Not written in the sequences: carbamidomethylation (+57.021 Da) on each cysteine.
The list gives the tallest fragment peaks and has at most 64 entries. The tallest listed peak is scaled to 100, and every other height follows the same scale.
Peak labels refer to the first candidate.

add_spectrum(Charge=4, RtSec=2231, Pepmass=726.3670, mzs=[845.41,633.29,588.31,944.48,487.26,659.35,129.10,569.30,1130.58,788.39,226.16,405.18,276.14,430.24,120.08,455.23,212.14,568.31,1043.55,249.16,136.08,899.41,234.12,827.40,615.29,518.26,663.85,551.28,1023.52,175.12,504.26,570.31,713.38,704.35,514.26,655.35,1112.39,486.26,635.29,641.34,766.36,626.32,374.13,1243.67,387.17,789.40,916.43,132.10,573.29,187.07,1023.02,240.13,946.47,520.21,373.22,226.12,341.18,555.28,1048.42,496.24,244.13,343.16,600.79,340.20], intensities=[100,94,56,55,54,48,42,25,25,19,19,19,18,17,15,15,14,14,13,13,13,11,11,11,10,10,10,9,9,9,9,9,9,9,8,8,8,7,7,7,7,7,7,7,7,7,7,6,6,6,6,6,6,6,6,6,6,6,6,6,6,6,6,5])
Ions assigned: {"175.12": "y1", "373.22": "y3", "430.24": "y4", "487.26": "y5", "588.31": "y6", "659.35": "y7", "788.39": "y8", "845.41": "y9", "944.48": "y10", "1043.55": "y11", "1130.58": "y12", "1243.67": "y13", "1023.02": "y20++", "276.14": "b2", "405.18": "b3", "518.26": "b4", "633.29": "b5", "766.36": "b13++", "641.34": "y7-H2O", "827.40": "y9-H2O", "212.14": "b2-CH4SO", "341.18": "b3-CH4SO", "387.17": "b3-H2O", "569.30": "b5-CH4SO", "615.29": "b5-H2O", "1023.52": "b9-CH4SO", "187.07": "int. GE", "226.16": "int. PK", "244.13": "int. DK", "340.20": "int. PKN", "343.16": "int. NDI", "455.23": "int. DPKN", "486.26": "int. KELD", "568.31": "int. PKNDI"}
Plausible peptides:
1. M[Oxidation]KELDPKNDISEDKLSVVGEATGGPTR	0.99
Mods: oxidation on M1
Molecular formula: C121H204N34O46S
Calculated mass: 2901.4390 Da
Error: -0.0 ppm
Explained intensity: 72%
Bond coverage: 18 of 26
Protein's organism: Homo sapiens
Precursor neutral mass: 2901.439 Da
Order taken from the database: M1-K2, P6-K7, N8-D13, P25-T26

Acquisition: Taxon: Homo sapiens. Proteins were digested with trypsin. Fragmentation | HCD.